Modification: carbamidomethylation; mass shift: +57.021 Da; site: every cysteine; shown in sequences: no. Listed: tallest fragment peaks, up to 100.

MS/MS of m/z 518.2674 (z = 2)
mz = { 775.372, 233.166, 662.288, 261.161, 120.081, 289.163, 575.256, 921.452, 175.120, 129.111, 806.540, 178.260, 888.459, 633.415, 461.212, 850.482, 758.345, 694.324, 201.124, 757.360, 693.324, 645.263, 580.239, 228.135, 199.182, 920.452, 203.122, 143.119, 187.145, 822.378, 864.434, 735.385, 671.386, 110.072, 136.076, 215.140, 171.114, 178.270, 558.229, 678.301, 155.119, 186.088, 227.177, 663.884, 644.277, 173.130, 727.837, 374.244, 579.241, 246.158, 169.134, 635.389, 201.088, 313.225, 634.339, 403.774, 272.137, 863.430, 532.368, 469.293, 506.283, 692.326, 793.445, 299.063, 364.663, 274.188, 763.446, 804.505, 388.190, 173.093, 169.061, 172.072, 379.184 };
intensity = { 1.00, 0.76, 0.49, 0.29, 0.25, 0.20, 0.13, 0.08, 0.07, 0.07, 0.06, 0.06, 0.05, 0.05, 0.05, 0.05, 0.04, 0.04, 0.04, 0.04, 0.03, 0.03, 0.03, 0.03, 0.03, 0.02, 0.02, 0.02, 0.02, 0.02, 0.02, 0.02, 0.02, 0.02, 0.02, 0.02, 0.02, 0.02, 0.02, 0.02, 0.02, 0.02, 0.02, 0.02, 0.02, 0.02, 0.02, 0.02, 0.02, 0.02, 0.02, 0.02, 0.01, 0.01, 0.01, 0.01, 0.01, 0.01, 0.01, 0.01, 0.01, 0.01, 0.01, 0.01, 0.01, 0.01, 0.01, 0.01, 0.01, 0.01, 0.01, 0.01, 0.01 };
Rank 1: FILSNGDNR
Confidence: almost certain
Also possible: none
PTMs: none
Chemical formula: C44H70N14O15
Calculated monoisotopic mass: 1034.5145 Da
Error: +5.5 ppm
Share of listed intensity explained: 76%
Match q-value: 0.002
Source protein: Hypothetical conserved protein (RHE_PA00136, Q2K2M2)
Position in protein: 95-103
Taxon: Rhizobium etli
Residues whose order the peaks leave open: G6-D7
Peaks accounted for:
ion	m/z
y7	775.37
a2	233.17
y6	662.29
b2	261.16
F immonium	120.08
y2	289.16
y5	575.26
y1	175.12
y8	888.46
y4	461.21
y7-17	758.35
int LS	201.12
y7-18	757.36
y6-17	645.26
int IL-28	199.18
y5-17	558.23
int IL	227.18
y6-18	644.28
int LS-28	173.13
b3	374.24
y2-17	272.14
y7^2	388.19
int NG	172.07
y7-18^2	379.18

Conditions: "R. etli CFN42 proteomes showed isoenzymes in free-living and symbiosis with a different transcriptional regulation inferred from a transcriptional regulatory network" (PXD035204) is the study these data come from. Species of origin: Rhizobium etli CFN 42. The sample: strain: CFN42; material: bacteroids from root nodules; setting: symbiosis with Phaseolus vulgaris; time: 18 days post-inoculation. Enzyme used for proteolysis: trypsin. Spectra from LTQ, fragmentation method HCD.